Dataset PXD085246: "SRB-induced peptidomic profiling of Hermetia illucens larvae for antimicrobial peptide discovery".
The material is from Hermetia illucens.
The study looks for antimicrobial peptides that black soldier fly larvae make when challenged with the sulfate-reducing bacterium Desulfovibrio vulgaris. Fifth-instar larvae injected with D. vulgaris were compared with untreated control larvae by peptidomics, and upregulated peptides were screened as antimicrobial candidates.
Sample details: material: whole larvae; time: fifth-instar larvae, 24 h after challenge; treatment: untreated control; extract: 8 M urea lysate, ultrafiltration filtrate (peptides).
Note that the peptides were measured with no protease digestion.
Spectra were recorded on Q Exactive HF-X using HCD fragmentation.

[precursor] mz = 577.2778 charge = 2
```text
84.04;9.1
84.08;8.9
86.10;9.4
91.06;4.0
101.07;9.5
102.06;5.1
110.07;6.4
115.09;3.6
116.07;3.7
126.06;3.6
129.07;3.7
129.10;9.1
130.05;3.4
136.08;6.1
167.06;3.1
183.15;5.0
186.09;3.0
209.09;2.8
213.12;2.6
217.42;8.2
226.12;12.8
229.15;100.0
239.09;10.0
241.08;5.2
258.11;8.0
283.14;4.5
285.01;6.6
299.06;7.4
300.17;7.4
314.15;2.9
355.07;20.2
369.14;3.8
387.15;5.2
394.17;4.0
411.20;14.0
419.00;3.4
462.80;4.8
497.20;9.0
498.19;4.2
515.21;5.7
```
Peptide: QEEQPQGQPI, fairly confident, 90%
Error: -0.1 ppm | Share of listed intensity explained: 60% | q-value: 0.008 | Protein match: Uncharacterized protein (HERILL_LOCUS5467, A0A7R8ULW8) | Organism: Hermetia illucens | Neutral mass: 1152.541 Da | Order not fixed by the main ion series: Q1-E2, P5-Q8, P9-I10
Interpreted peaks:
- 84.04: immonium E-H2O
- 86.10: immonium L/I
- 101.07: a1
- 102.06: immonium E
- 186.09: internal QG
- 226.12: internal QP
- 229.15: y2
- 241.08: b2-NH3
- 258.11: b2
- 283.14: internal PQG
- 314.15: internal QGQ
- 369.14: b3-H2O
- 387.15: b3
- 411.20: internal QPQG
- 497.20: b4-H2O
- 498.19: b4-NH3
- 515.21: b4